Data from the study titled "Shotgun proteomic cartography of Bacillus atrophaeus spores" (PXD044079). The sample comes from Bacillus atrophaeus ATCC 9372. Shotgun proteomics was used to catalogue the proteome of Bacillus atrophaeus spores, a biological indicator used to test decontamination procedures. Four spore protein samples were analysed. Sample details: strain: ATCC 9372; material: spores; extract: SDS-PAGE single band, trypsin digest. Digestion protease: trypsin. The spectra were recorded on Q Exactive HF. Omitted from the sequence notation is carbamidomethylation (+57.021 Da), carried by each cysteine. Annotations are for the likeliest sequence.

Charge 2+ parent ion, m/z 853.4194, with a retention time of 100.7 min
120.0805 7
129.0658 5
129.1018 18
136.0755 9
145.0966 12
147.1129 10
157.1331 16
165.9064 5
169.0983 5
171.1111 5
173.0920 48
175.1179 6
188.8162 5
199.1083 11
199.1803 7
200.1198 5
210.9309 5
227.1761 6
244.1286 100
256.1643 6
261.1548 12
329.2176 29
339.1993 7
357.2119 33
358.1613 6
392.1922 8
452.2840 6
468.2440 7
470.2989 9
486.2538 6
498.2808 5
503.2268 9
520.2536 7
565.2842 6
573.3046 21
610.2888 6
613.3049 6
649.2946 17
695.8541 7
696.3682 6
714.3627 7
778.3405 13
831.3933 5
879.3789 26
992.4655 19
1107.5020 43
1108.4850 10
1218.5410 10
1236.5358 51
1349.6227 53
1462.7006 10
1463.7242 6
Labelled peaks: y1 (147.11), y2 (261.15), y3 (392.19), y4 (520.25), y5 (649.29), y6 (778.34), y7 (879.38), y8 (992.47), y9 (1107.50), y10 (1236.54), y11 (1349.62), y12 (1462.70), b2 (173.09), b3 (244.13), b4 (357.21), b5 (470.30), b7 (714.36), y1-H2O (129.10), y4-NH3 (503.23), y10-H2O (1218.54), b4-H2O (339.20), b5-H2O (452.28), a2 (145.10), a4 (329.22), IL-CO internal (199.18), IL internal (227.18), AAI internal (256.16), LED internal (358.16)
Sequence: TAAILEDLTEEQMNK
Chance of being right: 0.99
Monoisotopic mass: 1704.8240 Da | Mass error: +0.1 ppm | Explained intensity: 77% | Protein's organism: Bacillus atrophaeus | Measured neutral mass: 1704.824 Da | Residues the ladder does not order: T1-A2